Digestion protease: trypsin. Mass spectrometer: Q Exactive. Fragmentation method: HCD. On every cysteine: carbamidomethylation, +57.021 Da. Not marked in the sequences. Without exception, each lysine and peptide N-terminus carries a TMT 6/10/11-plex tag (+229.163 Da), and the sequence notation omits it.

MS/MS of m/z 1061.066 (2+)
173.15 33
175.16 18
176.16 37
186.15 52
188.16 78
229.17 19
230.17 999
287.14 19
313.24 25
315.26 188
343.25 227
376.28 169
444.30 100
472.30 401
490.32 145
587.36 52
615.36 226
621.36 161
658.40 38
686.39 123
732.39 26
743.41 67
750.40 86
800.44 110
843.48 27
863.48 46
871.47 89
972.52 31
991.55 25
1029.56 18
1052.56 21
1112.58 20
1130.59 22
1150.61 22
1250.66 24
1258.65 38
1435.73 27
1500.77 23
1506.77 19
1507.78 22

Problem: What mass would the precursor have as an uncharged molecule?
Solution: It comes to 2120.117 Da, via (m/z − 1.00728) × 2.

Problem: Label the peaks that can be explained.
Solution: 376.28 y1, 490.32 y2, 621.36 y3, 750.40 y4, 863.48 y5, 991.55 y6, 1250.66 y9, 1435.73 y12, 1506.77 y13, 343.25 b1, 472.30 b2, 615.36 b3, 686.39 b4, 743.41 b5, 800.44 b6, 871.47 b7, 972.52 b8, 1130.59 b10, 1258.65 b11, 1500.77 b13, 732.39 y4-H2O, 1112.58 b10-H2O, 315.26 a1, 444.30 a2, 587.36 a3, 658.40 a4, 843.48 a7, 1052.56 precursor-NH3^2, 287.14 internal SAQ, 230.17 cleaved tag, 1507.78 y13 M+1

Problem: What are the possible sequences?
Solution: LEE[Methyl]AGGATSAQIEMNK (highly likely)

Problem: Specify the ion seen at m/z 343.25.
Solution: m/z 343.25 is b1: the first residue (L), charge 1+.

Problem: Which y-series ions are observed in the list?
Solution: y1, y2, y3, y4, y5, y6, y9, y12 and y13.